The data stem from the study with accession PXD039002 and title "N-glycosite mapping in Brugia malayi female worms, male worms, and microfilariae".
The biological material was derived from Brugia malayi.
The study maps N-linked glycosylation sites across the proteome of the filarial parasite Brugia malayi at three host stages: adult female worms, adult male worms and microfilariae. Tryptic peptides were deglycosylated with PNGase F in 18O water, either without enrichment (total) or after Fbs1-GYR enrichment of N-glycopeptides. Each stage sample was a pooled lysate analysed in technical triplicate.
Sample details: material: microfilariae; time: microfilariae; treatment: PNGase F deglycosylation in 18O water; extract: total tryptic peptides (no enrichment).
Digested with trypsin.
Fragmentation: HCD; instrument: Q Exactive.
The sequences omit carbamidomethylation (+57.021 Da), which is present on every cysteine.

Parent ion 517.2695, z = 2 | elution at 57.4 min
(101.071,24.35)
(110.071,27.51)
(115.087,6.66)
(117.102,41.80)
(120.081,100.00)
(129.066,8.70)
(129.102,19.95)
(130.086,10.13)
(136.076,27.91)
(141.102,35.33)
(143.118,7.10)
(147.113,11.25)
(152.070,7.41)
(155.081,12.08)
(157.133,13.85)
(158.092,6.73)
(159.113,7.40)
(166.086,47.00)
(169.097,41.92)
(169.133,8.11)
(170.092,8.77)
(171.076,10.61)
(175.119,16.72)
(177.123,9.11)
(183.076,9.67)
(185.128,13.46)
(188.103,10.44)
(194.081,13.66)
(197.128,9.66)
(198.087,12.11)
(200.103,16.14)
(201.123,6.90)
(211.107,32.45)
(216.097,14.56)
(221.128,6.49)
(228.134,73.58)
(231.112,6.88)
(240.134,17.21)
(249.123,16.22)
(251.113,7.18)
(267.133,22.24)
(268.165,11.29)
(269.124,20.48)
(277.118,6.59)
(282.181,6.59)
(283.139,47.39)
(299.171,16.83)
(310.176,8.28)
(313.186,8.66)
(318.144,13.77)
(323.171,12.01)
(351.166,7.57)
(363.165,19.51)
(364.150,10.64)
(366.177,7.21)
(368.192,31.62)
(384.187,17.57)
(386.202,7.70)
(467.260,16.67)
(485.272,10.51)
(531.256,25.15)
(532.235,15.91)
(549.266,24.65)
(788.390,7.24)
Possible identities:
1. VQASVPANTF 0.99
Modified residues: none; Elemental formula: C46H72N12O15; Bond coverage: 6 of 9; Neutral mass: 1032.524 Da; Peptide ends: one end was not made by the enzyme; Order not shown by the fragments: V1-Q2, P6-N8
Ion assignments:
(101.071,24.35) Imm-Q
(110.071,27.51) none
(115.087,6.66) none
(117.102,41.80) none
(120.081,100.00) Imm-F
(129.066,8.70) none
(129.102,19.95) none
(130.086,10.13) none
(136.076,27.91) none
(141.102,35.33) internal PA-CO
(143.118,7.10) none
(147.113,11.25) none
(152.070,7.41) none
(155.081,12.08) none
(157.133,13.85) none
(158.092,6.73) none
(159.113,7.40) none
(166.086,47.00) y1
(169.097,41.92) internal PA
(169.133,8.11) internal VP-CO
(170.092,8.77) none
(171.076,10.61) none
(175.119,16.72) none
(177.123,9.11) none
(183.076,9.67) none
(185.128,13.46) none
(188.103,10.44) internal NT-CO
(194.081,13.66) none
(197.128,9.66) internal VP
(198.087,12.11) internal NT-H2O
(200.103,16.14) internal QA
(201.123,6.90) none
(211.107,32.45) b2-NH3
(216.097,14.56) internal NT
(221.128,6.49) none
(228.134,73.58) b2
(231.112,6.88) none
(240.134,17.21) none
(249.123,16.22) y2-H2O
(251.113,7.18) none
(267.133,22.24) y2
(268.165,11.29) internal VPA
(269.124,20.48) none
(277.118,6.59) none
(282.181,6.59) none
(283.139,47.39) internal PAN
(299.171,16.83) b3
(310.176,8.28) none
(313.186,8.66) none
(318.144,13.77) none
(323.171,12.01) none
(351.166,7.57) none
(363.165,19.51) y3-H2O
(364.150,10.64) y3-NH3
(366.177,7.21) none
(368.192,31.62) b4-H2O
(384.187,17.57) internal PANT
(386.202,7.70) b4
(467.260,16.67) b5-H2O
(485.272,10.51) b5
(531.256,25.15) y5-H2O
(532.235,15.91) y5-NH3
(549.266,24.65) y5
(788.390,7.24) y8-H2O